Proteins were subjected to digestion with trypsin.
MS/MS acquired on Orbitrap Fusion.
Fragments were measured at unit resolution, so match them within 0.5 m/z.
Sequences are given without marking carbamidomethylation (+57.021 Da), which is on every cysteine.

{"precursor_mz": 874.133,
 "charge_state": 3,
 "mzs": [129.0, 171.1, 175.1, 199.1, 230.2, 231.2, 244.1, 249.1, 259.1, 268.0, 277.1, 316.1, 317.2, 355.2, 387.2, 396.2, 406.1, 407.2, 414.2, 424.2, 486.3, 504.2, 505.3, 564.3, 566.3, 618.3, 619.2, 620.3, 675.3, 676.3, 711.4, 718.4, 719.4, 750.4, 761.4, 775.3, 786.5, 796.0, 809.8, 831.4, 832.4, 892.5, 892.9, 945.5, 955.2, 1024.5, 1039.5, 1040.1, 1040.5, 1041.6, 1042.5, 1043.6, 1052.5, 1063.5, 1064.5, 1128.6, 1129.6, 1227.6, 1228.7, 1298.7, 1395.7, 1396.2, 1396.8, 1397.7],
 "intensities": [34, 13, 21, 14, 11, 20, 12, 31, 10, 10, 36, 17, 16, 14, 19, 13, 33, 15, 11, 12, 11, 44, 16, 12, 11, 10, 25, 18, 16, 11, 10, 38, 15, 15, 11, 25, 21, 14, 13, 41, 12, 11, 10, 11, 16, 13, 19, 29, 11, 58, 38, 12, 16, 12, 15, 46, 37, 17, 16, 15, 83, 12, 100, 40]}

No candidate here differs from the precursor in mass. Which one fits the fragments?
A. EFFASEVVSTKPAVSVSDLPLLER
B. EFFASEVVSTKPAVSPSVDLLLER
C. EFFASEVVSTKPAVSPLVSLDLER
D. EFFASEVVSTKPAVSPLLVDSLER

Selected: D, EFFASEVVSTKPAVSPLLVDSLER. Matching b and y ions: 11 for A, 11 for B, 13 for C and 15 for D.

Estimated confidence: 99%
Assigned peaks: y1+ 175.1, a2+ 249.1, b2-H2O+ 259.1, b2+ 277.1, a3+ 396.2, b3-H2O+ 406.1, b3+ 424.2, y4-H2O+ 486.3, y4+ 504.2, y4+ 13C 505.3, b5-H2O+ 564.3, y5+ 619.2, b6+ 711.4, y6+ 718.4, y6+ 13C 719.4, y7+ 831.4, y7+ 13C 832.4, y9-NH3+ 1024.5, y9+ 1041.6, y9+ 13C 1042.5, y20++ 1063.5, y10+ 1128.6, y10+ 13C 1129.6, y11+ 1227.6, y11+ 13C 1228.7, y12+ 1298.7, y13+ 1395.7